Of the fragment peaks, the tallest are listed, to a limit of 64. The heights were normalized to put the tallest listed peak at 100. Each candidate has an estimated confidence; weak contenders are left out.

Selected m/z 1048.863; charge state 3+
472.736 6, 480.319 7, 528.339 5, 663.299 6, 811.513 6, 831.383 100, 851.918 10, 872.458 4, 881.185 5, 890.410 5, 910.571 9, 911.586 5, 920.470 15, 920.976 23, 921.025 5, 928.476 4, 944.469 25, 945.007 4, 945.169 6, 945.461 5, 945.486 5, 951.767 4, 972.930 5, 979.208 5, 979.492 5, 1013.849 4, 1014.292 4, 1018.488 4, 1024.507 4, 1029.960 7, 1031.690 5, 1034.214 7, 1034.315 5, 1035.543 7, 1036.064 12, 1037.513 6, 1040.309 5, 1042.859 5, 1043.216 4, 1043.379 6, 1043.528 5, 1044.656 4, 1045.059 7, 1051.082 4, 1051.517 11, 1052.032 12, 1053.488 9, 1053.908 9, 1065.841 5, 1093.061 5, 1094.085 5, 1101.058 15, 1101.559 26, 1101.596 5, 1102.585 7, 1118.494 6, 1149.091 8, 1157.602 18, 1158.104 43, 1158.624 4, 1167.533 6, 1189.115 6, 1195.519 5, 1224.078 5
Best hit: LGIPVFAIVDTNSDPSNVDFVIPANDDATK
Confidence in the match: 90%
Mods: none
Elemental formula: C140H218N34O48
Calculated mass: 3143.5663 Da
Matched intensity: 32%
Precursor neutral mass: 3143.567 Da
Peak identities:
472.736 6 = y9++, 480.319 7 = b5, 528.339 5 = ?, 663.299 6 = y6, 811.513 6 = b8, 831.383 100 = y8, 851.918 10 = y16++, 872.458 4 = ?, 881.185 5 = ?, 890.410 5 = ?, 910.571 9 = b9, 911.586 5 = ?, 920.470 15 = ?, 920.976 23 = ?, 921.025 5 = ?, 928.476 4 = ?, 944.469 25 = y9, 945.007 4 = ?, 945.169 6 = ?, 945.461 5 = ?, 945.486 5 = ?, 951.767 4 = ?, 972.930 5 = ?, 979.208 5 = ?, 979.492 5 = ?, 1013.849 4 = ?, 1014.292 4 = ?, 1018.488 4 = ?, 1024.507 4 = ?, 1029.960 7 = ?, 1031.690 5 = ?, 1034.214 7 = ?, 1034.315 5 = ?, 1035.543 7 = ?, 1036.064 12 = ?, 1037.513 6 = ?, 1040.309 5 = ?, 1042.859 5 = precursor-H2O+++, 1043.216 4 = ?, 1043.379 6 = ?, 1043.528 5 = y10, 1044.656 4 = ?, 1045.059 7 = ?, 1051.082 4 = ?, 1051.517 11 = ?, 1052.032 12 = ?, 1053.488 9 = ?, 1053.908 9 = ?, 1065.841 5 = ?, 1093.061 5 = ?, 1094.085 5 = ?, 1101.058 15 = ?, 1101.559 26 = ?, 1101.596 5 = ?, 1102.585 7 = ?, 1118.494 6 = ?, 1149.091 8 = ?, 1157.602 18 = ?, 1158.104 43 = ?, 1158.624 4 = ?, 1167.533 6 = y22++, 1189.115 6 = ?, 1195.519 5 = ?, 1224.078 5 = y23++

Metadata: Digestion enzyme: trypsin. Mass spectrometer used: timsTOF Pro.